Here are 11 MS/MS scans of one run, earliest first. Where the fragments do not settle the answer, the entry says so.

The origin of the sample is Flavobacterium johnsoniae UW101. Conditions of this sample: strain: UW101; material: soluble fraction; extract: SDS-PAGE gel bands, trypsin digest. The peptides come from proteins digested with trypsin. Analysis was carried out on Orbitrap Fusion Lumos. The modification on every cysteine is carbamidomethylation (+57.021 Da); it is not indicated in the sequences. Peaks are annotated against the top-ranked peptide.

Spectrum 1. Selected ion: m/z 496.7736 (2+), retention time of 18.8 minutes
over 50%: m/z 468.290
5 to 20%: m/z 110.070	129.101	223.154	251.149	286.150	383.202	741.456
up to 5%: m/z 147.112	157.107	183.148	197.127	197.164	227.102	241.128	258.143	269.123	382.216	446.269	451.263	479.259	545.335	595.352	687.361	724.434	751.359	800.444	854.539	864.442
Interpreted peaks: 147.112 is y1 | 751.359 is y6 | 864.442 is y7 | 129.101 is y1-18 | 258.143 is y2-17
Peptide: KISM[Oxidation]LEQK
Confidence: 0.90
Monoisotopic mass: 991.5372 Da

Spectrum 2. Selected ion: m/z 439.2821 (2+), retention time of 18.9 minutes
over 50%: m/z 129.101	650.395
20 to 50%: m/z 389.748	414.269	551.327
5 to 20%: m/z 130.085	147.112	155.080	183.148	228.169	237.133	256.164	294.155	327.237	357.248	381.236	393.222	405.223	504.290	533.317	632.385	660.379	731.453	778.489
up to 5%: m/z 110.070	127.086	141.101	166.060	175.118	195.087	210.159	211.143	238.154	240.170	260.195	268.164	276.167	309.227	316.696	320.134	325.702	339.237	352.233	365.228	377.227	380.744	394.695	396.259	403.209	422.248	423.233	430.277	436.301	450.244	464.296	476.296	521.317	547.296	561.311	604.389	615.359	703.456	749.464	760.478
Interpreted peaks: 147.112 is y1 | 260.195 is y2 | 357.248 is y3 | 414.269 is y4 | 551.327 is y5 | 276.167 is y5^2 | 650.395 is y6 | 325.702 is y6^2 | 778.489 is y7 | 389.748 is y7^2 | 228.169 is b2 | 327.237 is b3 | 464.296 is b4 | 521.317 is b5 | 731.453 is b7 | 129.101 is y1-18 | 130.085 is y1-17 | 339.237 is y3-18 | 396.259 is y4-18 | 381.236 is y7-17^2 | 210.159 is b2-18 | 211.143 is b2-17 | 309.227 is b3-18 | 504.290 is b5-17 | 436.301 is a4 | 703.456 is a7 | 430.277 is prec-18^2 | 127.086 is internal GP-28 | 155.080 is internal GP | 195.087 is internal HG | 237.133 is internal VH | 268.164 is internal GPL | 294.155 is internal VHG | 365.228 is internal KVH | 405.223 is internal HGPL | 422.248 is internal KVHG | 110.070 is immonium H
Peptide: VKVHGPLK
Confidence: 0.99
Monoisotopic mass: 876.5545 Da

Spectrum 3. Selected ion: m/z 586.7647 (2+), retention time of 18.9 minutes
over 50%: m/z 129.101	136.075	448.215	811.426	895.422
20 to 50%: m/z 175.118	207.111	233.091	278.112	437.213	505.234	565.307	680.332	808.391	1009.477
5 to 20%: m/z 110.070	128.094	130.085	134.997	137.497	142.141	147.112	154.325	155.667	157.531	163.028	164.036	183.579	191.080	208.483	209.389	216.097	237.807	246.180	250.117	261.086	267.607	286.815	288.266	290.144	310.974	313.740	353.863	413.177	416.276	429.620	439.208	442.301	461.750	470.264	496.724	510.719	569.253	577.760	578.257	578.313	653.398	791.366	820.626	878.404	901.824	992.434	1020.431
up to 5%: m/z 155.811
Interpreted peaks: 175.118 is y1 | 290.144 is y2 | 437.213 is y3 | 565.307 is y4 | 680.332 is y5 | 808.391 is y6 | 895.422 is y7 | 448.215 is y7^2 | 505.234 is y8^2 | 278.112 is b2 | 791.366 is y6-17 | 878.404 is y7-17 | 439.208 is y7-18^2 | 992.434 is y8-17 | 496.724 is y8-17^2 | 261.086 is b2-17 | 250.117 is a2 | 577.760 is prec-18^2 | 578.257 is prec-17^2 | 216.097 is internal SQ | 136.075 is immonium Y
Peptide: YNSQDKFDR
Confidence: 0.99
Monoisotopic mass: 1171.5258 Da

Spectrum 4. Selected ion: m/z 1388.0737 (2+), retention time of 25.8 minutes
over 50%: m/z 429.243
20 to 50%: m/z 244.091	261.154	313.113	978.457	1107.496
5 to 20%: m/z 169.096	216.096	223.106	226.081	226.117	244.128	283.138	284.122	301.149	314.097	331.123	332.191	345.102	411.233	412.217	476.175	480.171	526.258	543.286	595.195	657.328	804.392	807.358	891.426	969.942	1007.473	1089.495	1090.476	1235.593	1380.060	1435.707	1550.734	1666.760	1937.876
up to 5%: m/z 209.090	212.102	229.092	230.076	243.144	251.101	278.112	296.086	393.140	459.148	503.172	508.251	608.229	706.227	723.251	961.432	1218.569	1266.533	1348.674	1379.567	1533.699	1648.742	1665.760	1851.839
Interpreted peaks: 261.154 is y2 | 332.191 is y3 | 429.243 is y4 | 543.286 is y5 | 657.328 is y6 | 804.392 is y7 | 891.426 is y8 | 978.457 is y9 | 1107.496 is y10 | 1235.593 is y11 | 1348.674 is y12 | 1435.707 is y13 | 1550.734 is y14 | 1665.760 is y15 | 1937.876 is y18 | 1266.533 is y23^2 | 244.091 is b2 | 331.123 is b3 | 608.229 is b5 | 723.251 is b6 | 243.144 is y2-18 | 244.128 is y2-17 | 411.233 is y4-18 | 412.217 is y4-17 | 526.258 is y5-17 | 961.432 is y9-17 | 1089.495 is y10-18 | 1090.476 is y10-17 | 1218.569 is y11-17 | 1533.699 is y14-17 | 1648.742 is y15-17 | 226.081 is b2-18 | 313.113 is b3-18 | 314.097 is b3-17 | 476.175 is b4-18 | 706.227 is b6-17 | 216.096 is a2 | 1379.567 is prec-17^2 | 169.096 is internal PA | 212.102 is internal NP | 223.106 is internal SY-28 | 229.092 is internal NN | 230.076 is internal ND | 251.101 is internal SY | 278.112 is internal YN | 283.138 is internal NPA | 345.102 is internal NDD | 393.140 is internal YND | 480.171 is internal SYND | 1380.060 is prec-17^2+i | 1666.760 is y15+i
Peptide: NESYNDDSGQDDSLKESSFNNPANK
Confidence: 0.99
Monoisotopic mass: 2774.1540 Da

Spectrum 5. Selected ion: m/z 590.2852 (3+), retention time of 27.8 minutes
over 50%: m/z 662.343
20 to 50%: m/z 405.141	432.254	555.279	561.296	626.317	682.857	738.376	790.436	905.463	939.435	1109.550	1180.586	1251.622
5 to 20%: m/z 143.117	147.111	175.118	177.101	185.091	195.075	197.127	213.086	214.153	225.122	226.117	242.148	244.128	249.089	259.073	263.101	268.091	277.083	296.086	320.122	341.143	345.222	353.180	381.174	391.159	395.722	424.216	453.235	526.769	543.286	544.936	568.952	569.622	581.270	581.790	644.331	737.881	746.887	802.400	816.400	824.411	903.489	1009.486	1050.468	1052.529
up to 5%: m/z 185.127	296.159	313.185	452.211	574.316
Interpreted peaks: 175.118 is y1 | 345.222 is y3 | 432.254 is y4 | 561.296 is y5 | 662.343 is y6 | 790.436 is y7 | 395.722 is y7^2 | 905.463 is y8 | 453.235 is y8^2 | 1052.529 is y9 | 526.769 is y9^2 | 1109.550 is y10 | 555.279 is y10^2 | 1180.586 is y11 | 1251.622 is y12 | 626.317 is y12^2 | 682.857 is y13^2 | 746.887 is y14^2 | 277.083 is b2 | 405.141 is b3 | 543.286 is y5-18 | 644.331 is y6-18 | 581.790 is y11-18^2 | 737.881 is y14-18^2 | 738.376 is y14-17^2 | 802.400 is y15-18^2 | 213.086 is b2-64 | 259.073 is b2-18 | 341.143 is b3-64 | 249.089 is a2 | 568.952 is prec-64^3 | 185.127 is internal LA | 214.153 is internal QL-28 | 242.148 is internal QL | 244.128 is internal DK | 263.101 is internal FD | 313.185 is internal QLA | 320.122 is internal GFD | 391.159 is internal AGFD
Peptide: M[Oxidation]EQLAAGFDKTESGLR
Confidence: 0.99
Monoisotopic mass: 1767.8461 Da

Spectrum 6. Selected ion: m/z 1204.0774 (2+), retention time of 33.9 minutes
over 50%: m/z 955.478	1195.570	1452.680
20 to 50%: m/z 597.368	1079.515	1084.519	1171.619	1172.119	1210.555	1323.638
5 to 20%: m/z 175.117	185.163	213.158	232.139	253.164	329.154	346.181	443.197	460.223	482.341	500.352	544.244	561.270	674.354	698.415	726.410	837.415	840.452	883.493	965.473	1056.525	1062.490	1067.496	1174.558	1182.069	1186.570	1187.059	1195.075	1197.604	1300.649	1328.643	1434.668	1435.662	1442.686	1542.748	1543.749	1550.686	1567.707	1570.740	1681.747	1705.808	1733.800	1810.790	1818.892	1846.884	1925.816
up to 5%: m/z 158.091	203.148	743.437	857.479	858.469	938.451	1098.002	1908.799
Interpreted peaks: 175.117 is y1 | 232.139 is y2 | 346.181 is y3 | 460.223 is y4 | 561.270 is y5 | 674.354 is y6 | 837.415 is y7 | 965.473 is y8 | 1079.515 is y9 | 1210.555 is y10 | 1323.638 is y11 | 1452.680 is y12 | 1567.707 is y13 | 1681.747 is y14 | 1810.790 is y15 | 1925.816 is y16 | 1098.002 is y18^2 | 213.158 is b2 | 482.341 is b4 | 597.368 is b5 | 726.410 is b6 | 840.452 is b7 | 955.478 is b8 | 1084.519 is b9 | 1197.604 is b10 | 1328.643 is b11 | 1442.686 is b12 | 1570.740 is b13 | 1733.800 is b14 | 1846.884 is b15 | 158.091 is y1-17 | 329.154 is y3-17 | 443.197 is y4-17 | 544.244 is y5-17 | 1062.490 is y9-17 | 1434.668 is y12-18 | 1435.662 is y12-17 | 1550.686 is y13-17 | 1908.799 is y16-17 | 938.451 is b8-17 | 1067.496 is b9-17 | 185.163 is a2 | 698.415 is a6 | 1056.525 is a9 | 1300.649 is a11 | 1542.748 is a13 | 1705.808 is a14 | 1818.892 is a15 | 1195.075 is prec-18^2 | 1195.570 is prec-17^2 | 1543.749 is a13+i
Peptide: IVLRDENDELMNQYLTNNGR
Confidence: 0.99
Monoisotopic mass: 2406.1598 Da

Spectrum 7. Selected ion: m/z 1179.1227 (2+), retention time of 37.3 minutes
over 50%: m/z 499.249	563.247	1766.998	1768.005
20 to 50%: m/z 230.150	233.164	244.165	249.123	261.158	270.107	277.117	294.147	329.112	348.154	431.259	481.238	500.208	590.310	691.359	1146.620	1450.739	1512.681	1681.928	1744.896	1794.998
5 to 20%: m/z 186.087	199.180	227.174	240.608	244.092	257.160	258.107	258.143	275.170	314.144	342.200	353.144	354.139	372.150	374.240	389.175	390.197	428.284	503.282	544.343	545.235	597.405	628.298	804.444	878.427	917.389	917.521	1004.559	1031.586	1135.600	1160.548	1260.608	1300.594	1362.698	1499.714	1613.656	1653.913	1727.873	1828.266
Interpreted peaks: 294.147 is y2 | 563.247 is y5 | 227.174 is b2 | 597.405 is b5 | 1681.928 is b16 | 1794.998 is b17 | 230.150 is y2-64 | 277.117 is y2-17 | 499.249 is y5-64 | 545.235 is y5-18 | 199.180 is a2 | 1653.913 is a16 | 1766.998 is a17 | 1768.005 is a17+i
Peptide: IILTRPAVEAGENLGFLPGDM[Oxidation]K
Confidence: 0.60
Likely co-fragmented peptide: FEAANTSSVTTNESLLTSLDQK/2 at m/z 1178.57, with 275.170 is y2 | 348.154 is b3 | 390.197 is y3 | 503.282 is y4 | 590.310 is y5 | 691.359 is y6 | 804.444 is y7 | 917.521 is y8 | 1004.559 is y9

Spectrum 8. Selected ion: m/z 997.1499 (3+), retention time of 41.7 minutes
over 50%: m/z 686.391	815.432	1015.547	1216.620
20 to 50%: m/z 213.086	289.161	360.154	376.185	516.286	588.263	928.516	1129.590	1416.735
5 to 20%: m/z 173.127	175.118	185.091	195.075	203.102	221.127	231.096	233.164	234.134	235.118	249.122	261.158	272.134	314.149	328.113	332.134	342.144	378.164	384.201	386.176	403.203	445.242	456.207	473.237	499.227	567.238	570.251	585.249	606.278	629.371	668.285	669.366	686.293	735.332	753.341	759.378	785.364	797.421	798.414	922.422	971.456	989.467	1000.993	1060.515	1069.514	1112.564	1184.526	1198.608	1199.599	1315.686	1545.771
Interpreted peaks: 175.118 is y1 | 289.161 is y2 | 403.203 is y3 | 516.286 is y4 | 629.371 is y5 | 686.391 is y6 | 815.432 is y7 | 928.516 is y8 | 1015.547 is y9 | 1129.590 is y10 | 1216.620 is y11 | 1315.686 is y12 | 1416.735 is y13 | 1545.771 is y14 | 1000.993 is y18^2 | 1069.514 is y19^2 | 231.096 is b2 | 378.164 is b3 | 606.278 is b5 | 753.341 is b6 | 989.467 is b8 | 272.134 is y2-17 | 386.176 is y3-17 | 669.366 is y6-17 | 797.421 is y7-18 | 1112.564 is y10-17 | 1198.608 is y11-18 | 1199.599 is y11-17 | 1060.515 is y19-18^2 | 213.086 is b2-18 | 360.154 is b3-18 | 473.237 is b4-18 | 588.263 is b5-18 | 735.332 is b6-18 | 971.456 is b8-18 | 922.422 is b16-17^2 | 203.102 is a2 | 221.127 is internal TF-28 | 233.164 is internal FL-28 | 235.118 is internal HP | 249.122 is internal TF | 261.158 is internal FL | 328.113 is internal PDD | 376.185 is internal FLD | 384.201 is internal FVH | 456.207 is internal PDDK | 499.227 is internal DFVH | 585.249 is internal PDDKE | 686.293 is internal PDDKET
Peptide: ETFLDFVHPDDKETVSNSIEGIINNR
Confidence: 0.99
Monoisotopic mass: 2988.4465 Da

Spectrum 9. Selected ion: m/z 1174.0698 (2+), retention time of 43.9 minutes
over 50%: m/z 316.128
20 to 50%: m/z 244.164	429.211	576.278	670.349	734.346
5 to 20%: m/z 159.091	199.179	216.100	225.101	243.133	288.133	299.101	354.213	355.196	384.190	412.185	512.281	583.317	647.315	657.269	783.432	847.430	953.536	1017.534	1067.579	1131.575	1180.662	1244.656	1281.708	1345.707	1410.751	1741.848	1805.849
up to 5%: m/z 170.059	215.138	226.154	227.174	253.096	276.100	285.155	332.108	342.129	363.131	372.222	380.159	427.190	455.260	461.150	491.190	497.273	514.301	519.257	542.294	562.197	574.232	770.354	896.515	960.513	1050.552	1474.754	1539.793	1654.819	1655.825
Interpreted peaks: 244.164 is y2 | 372.222 is y3 | 519.257 is y4 | 576.278 is y5 | 647.315 is y6 | 734.346 is y7 | 847.430 is y8 | 960.513 is y9 | 1017.534 is y10 | 1131.575 is y11 | 1244.656 is y12 | 1345.707 is y13 | 1474.754 is y14 | 1805.849 is y17 | 316.128 is b2 | 429.211 is b3 | 542.294 is b4 | 226.154 is y2-18 | 354.213 is y3-18 | 355.196 is y3-17 | 455.260 is y4-64 | 512.281 is y5-64 | 583.317 is y6-64 | 670.349 is y7-64 | 783.432 is y8-64 | 896.515 is y9-64 | 953.536 is y10-64 | 1067.579 is y11-64 | 1180.662 is y12-64 | 1281.708 is y13-64 | 1410.751 is y14-64 | 1539.793 is y15-64 | 1654.819 is y16-64 | 1741.848 is y17-64 | 288.133 is a2 | 514.301 is a4 | 199.179 is internal LI-28 | 215.138 is internal TL | 227.174 is internal LI | 243.133 is internal EL | 276.100 is internal M[Oxidation]Q | 285.155 is internal LNG | 332.108 is internal SDE | 363.131 is internal SAGM[Oxidation] | 461.150 is internal SDEE | 159.091 is immonium W | 1655.825 is y16-64+i
Peptide: WELISDEETLNGLISAGM[Oxidation]QPK
Confidence: 0.99
Monoisotopic mass: 2346.1413 Da

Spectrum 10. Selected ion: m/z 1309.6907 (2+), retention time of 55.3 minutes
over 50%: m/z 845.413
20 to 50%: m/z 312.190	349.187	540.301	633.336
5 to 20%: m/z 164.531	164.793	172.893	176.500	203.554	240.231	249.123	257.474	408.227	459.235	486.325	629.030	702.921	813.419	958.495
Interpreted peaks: 349.187 is y3 | 633.336 is y6 | 845.413 is y8 | 958.495 is y9 | 459.235 is y4-18 | 813.419 is b8-18 | 312.190 is internal PLT | 540.301 is internal PLTEV
Peptide: GSFPLTEVILLTAFGNIPDGVQAMK
Confidence: 0.60

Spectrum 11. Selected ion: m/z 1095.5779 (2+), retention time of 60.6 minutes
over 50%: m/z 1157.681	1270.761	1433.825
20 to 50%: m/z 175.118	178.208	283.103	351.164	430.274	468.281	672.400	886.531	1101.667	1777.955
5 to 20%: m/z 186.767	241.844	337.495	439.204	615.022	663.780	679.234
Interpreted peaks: 175.118 is y1 | 430.274 is y4 | 672.400 is y6 | 886.531 is y8 | 1157.681 is y11 | 1270.761 is y12 | 1433.825 is y13 | 283.103 is b3-18
Peptide: ENGIDDLYLGTITILEAALR
Confidence: 0.90
Monoisotopic mass: 2189.1580 Da